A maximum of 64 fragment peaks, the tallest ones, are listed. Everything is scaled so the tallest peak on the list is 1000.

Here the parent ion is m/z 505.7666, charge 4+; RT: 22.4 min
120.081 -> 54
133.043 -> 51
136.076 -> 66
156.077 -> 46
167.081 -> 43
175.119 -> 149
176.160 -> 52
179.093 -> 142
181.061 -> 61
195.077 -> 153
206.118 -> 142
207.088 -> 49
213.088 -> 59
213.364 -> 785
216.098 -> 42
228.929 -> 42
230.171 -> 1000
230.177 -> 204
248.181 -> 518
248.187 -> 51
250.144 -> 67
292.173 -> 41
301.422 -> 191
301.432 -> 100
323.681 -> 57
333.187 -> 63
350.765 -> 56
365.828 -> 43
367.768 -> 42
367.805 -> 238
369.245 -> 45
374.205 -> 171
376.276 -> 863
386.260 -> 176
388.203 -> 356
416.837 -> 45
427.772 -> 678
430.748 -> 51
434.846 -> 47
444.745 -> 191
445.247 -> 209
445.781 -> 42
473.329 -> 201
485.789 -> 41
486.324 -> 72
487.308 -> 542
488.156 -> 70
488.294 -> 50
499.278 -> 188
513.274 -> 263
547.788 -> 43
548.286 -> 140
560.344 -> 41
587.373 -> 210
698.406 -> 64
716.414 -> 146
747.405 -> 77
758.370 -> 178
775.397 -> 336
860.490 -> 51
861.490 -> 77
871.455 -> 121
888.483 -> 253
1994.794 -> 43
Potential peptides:
1. [TMT6plex]-RMEELHSQEM[Oxidation]QK[TMT6plex]	0.90
Modifications: a TMT 6/10/11-plex tag on the N-terminus, oxidation on M10 and a TMT 6/10/11-plex tag on K12
Elemental formula: C78[13C]8H144N22[15N]2O27S2
Calculated mass: 2019.0283 Da
Backbone bonds with an ion: 5 of 11
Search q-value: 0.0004
Taxon: Mus musculus
Observed mass: 2019.037 Da
Stretches of unproven order: R1-E3, S7-Q11
Peak identities: 230.17: tag ion, 323.68: b3^2, 376.28: y1, 388.20: b4^2, 444.75: b5^2, 445.25: b5^2 iso1, 486.32: y2-H2O, 487.31: y2-NH3, 513.27: b6^2, 547.79: b7-H2O^2, 587.37: y3-CH4SO, 716.41: y4-CH4SO, 747.41: a4, 758.37: b4-NH3, 775.40: b4, 860.49: a5, 871.46: b5-NH3, 888.48: b5

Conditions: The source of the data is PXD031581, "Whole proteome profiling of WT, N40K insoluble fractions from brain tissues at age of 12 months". Sample organism: Mus musculus. Insoluble proteome of hippocampus from 12-month-old wild-type and N40K transgenic mice (splicing-related Alzheimer's disease model) was profiled to find protein changes in insoluble fractions. Samples were TMT-multiplexed and fractionated by basic pH reverse-phase chromatography before LC-MS/MS. Sample details: run type: fraction series; material: hippocampus; time: 12 months of age; extract: RIPA-insoluble fraction (8 M urea, 2% SDS); tmt mix: wild type and N40K transgenic; fraction: 34. The proteins had been digested by trypsin. Recorded with HCD fragmentation (instrument: Q Exactive HF).